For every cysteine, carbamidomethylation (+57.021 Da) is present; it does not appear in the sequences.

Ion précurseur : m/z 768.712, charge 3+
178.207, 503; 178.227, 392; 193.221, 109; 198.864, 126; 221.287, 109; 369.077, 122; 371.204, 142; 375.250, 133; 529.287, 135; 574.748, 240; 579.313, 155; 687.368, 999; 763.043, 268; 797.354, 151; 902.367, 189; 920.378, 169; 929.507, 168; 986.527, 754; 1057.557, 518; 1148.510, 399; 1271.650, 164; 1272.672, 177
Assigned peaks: 371.204 AGK[GG] internal | 529.287 y9++ | 574.748 b10++ | 687.368 y6 | 763.043 prec-NH3+++ | 902.367 b8-H2O | 920.378 b8 | 929.507 y7 | 986.527 y8 | 1057.557 y9 | 1148.510 b10 | 1271.650 y11
Assignment: ESKEEETSIDVAGK[GG]PNEVTK
Est. probability: 90%
Mods: a diglycine remnant of ubiquitin on K14
Formula: C95H158N26O40
Calculated monoisotopic mass: 2303.1129 Da
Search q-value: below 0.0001
Protein match: Monocarboxylate transporter 1 (SLC16A1, P53985)
Protein positions: 460-479
Species: Homo sapiens
Order taken from the database: E1-S8, P15-K20

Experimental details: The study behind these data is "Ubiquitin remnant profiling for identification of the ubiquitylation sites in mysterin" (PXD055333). Organism: Homo sapiens. The digestion used trypsin. Data were collected with HCD fragmentation on Orbitrap Fusion Lumos.